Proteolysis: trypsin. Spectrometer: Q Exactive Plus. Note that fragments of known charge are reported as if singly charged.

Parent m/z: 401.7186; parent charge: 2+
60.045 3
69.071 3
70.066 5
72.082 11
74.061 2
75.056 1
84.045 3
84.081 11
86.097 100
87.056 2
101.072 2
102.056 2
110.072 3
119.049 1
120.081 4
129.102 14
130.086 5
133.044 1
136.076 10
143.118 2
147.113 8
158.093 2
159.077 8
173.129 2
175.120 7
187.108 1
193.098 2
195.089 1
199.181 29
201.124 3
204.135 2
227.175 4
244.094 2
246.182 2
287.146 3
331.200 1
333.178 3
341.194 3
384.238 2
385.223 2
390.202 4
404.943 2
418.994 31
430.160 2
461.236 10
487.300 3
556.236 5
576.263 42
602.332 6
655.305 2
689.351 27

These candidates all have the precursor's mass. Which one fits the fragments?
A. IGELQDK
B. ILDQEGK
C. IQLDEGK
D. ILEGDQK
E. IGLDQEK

B; ILDQEGK. Ion types: b and y; matched: 3 for A, 7 for B, 4 for C, 5 for D and 2 for E.

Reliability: near certain
Fragment matches:
84.05  immonium E-H2O
84.08  immonium K-NH3
86.10  immonium L/I
101.07  immonium Q
102.06  immonium E
129.10  y1-H2O+
130.09  y1-NH3+
147.11  y1+
187.11  y2-NH3+
199.18  a2+
204.14  y2+
227.18  b2+
244.09  internal-DQ
333.18  y3+
430.16  internal-DQEG
461.24  y4+
576.26  y5+
689.35  y6+